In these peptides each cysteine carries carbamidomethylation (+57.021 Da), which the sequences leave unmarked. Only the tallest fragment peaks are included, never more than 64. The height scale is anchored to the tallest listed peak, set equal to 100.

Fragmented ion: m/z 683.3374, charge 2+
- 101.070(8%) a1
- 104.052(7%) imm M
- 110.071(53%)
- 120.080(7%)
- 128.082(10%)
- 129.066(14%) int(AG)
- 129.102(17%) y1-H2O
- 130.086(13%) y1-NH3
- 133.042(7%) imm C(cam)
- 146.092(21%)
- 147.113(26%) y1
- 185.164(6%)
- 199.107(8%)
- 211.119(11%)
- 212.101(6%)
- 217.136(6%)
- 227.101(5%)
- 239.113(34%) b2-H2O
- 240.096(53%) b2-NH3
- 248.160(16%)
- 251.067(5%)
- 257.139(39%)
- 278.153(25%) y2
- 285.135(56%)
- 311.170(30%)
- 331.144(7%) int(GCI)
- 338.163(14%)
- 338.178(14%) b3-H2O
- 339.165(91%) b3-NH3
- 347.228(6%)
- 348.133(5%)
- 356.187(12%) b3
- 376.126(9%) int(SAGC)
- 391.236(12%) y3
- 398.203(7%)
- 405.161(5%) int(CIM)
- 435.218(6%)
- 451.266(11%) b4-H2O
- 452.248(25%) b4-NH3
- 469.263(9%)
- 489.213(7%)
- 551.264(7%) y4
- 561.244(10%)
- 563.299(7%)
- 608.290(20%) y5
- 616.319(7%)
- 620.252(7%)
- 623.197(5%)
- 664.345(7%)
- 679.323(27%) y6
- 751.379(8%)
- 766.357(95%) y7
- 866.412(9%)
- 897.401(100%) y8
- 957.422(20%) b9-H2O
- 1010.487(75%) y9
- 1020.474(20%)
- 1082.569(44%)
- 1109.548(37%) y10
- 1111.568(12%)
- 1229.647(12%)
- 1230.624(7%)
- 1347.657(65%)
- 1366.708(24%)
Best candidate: QQVLMSAGCIMK
Certainty: 0.99
PTMs: only the fixed ones | Formula: C56H100N16O17S3 | Calculated mass: 1364.6614 Da | Error: -0.9 ppm | Explained intensity: 57% | Precursor neutral mass: 1364.660 Da

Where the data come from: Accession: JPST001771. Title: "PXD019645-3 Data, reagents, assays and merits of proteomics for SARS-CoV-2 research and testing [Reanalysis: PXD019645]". Recorded for this sample: material: cells. Peptides were generated by digestion with trypsin. The experiment used Orbitrap Fusion Lumos as its mass spectrometer.